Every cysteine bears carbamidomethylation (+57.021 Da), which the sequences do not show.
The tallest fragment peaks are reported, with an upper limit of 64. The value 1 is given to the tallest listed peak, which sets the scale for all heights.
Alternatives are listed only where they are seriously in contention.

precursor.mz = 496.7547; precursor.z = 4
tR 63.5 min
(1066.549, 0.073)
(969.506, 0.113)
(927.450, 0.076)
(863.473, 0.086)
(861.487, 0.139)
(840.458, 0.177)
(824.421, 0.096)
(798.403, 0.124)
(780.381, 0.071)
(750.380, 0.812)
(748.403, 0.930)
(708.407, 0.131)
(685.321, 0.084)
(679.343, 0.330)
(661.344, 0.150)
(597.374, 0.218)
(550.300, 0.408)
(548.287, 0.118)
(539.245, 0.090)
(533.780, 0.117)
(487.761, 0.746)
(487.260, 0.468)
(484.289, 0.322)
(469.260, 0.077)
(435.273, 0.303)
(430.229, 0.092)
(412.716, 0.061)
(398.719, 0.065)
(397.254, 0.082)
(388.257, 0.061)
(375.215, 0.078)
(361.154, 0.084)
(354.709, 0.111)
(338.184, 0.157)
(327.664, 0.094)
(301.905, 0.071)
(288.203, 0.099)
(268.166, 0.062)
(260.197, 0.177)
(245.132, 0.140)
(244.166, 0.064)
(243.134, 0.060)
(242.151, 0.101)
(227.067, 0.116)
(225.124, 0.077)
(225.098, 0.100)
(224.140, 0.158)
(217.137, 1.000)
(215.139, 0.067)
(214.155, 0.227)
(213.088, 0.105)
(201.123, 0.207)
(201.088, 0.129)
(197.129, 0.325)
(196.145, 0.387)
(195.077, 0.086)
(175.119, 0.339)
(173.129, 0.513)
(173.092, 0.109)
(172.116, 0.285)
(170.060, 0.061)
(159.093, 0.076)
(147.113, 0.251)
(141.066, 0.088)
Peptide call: QLHGEPQQELLQCYLK
Reliability: 45%
Not ruled out: another sequence or form (confidence 55%)
Measured neutral mass: 1982.990 Da
What each peak is: 147.113 (y1), 214.155 (a2), 224.140 (b2-H2O), 225.124 (b2-NH3), 242.151 (b2), 260.197 (y2), 412.716 (y6++), 469.260 (y7++), 533.780 (y8++), 824.421 (y6), 1066.549 (y8)

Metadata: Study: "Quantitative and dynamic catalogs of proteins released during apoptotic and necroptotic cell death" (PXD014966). The specimen is from Homo sapiens. Conditions of this sample: time: 7 h; method: label-free. Protease for the digest: trypsin. The fragments were produced by HCD.